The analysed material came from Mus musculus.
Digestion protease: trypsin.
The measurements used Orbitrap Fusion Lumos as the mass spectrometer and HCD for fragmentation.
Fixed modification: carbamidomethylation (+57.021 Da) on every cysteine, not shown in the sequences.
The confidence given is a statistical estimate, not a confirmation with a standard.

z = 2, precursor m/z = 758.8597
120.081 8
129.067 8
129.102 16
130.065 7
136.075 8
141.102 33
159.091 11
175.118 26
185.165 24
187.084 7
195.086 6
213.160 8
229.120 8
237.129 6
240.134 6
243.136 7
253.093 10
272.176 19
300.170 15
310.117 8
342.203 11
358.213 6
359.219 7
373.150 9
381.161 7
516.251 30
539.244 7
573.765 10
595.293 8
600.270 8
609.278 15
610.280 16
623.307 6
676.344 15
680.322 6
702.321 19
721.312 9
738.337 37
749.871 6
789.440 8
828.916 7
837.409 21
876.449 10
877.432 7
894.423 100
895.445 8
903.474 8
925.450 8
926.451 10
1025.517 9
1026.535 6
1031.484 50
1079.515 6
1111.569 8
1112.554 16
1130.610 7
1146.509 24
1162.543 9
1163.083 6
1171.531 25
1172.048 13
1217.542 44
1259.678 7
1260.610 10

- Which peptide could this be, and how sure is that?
  LWADHGVQACFGR
How sure: 0.99

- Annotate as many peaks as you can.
  imm(F) at 120.08, imm(W) at 159.09, y1+ at 175.12, int(HG) at 195.09, int(DH) at 253.09, a2+ at 272.18, b2+ at 300.17, int(DHG) at 310.12, int(WAD) at 373.15, y9++ at 516.25, y4+ at 539.24, y10++ at 573.77, y11-H2O++ at 600.27, y11++ at 609.28, y5+ at 610.28, b6+ at 680.32, y12++ at 702.32, y6-NH3+ at 721.31, y6+ at 738.34, y7+ at 837.41, y8+ at 894.42, y9+ at 1031.48, y10+ at 1146.51, y11+ at 1217.54

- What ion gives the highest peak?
  You are looking at y8+ at m/z 894.423, which corresponds to the last 8 residues (GVQACFGR), charge 1+.

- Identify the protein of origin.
  Guanine nucleotide-binding protein G(i) subunit alpha-2 (Gnai2, P08752), residues 131 to 143.